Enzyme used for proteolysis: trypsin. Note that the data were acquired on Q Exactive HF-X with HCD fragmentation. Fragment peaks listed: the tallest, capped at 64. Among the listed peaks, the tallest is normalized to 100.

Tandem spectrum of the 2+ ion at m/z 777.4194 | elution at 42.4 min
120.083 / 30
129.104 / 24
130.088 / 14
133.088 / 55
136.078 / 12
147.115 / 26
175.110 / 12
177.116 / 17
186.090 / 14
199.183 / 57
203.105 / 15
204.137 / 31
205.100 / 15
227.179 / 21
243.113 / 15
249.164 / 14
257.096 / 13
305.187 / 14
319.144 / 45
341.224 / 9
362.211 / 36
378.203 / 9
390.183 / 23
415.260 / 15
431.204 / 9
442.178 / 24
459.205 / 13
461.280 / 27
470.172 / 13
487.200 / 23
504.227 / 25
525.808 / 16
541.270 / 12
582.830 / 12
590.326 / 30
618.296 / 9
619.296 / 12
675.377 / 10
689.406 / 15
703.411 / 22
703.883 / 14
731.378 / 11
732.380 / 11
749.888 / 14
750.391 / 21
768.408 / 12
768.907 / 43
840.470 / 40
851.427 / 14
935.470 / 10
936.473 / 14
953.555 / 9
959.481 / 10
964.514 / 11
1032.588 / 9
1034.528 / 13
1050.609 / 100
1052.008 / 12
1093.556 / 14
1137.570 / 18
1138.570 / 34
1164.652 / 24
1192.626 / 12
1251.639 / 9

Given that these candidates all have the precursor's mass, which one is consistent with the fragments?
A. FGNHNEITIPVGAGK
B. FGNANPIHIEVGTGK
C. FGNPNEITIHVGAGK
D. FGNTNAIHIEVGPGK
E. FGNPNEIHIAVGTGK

FGNANPIHIEVGTGK, labeled B. b and y ions matched to peaks: 5 for A, 20 for B, 5 for C, 5 for D and 9 for E.

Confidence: 0.99
Identified fragments:
ion	m/z
immonium F	120.08
y1-H2O	129.10
y1-NH3	130.09
y1	147.12
int NA	186.09
y2	204.14
b2	205.10
int GNA	243.11
y3	305.19
b3	319.14
y4	362.21
b4	390.18
y5	461.28
b5-NH3	487.20
b5	504.23
y10 2+	525.81
y11 2+	582.83
y6	590.33
y13 2+	675.38
int PIHIEV	689.41
y7	703.41
y14 2+	703.88
parent-H2O 2+	768.41
parent-NH3 2+	768.91
y8	840.47
b8	851.43
y9	953.56
b9	964.51
y10	1050.61
b10	1093.56
y11	1164.65
b11	1192.63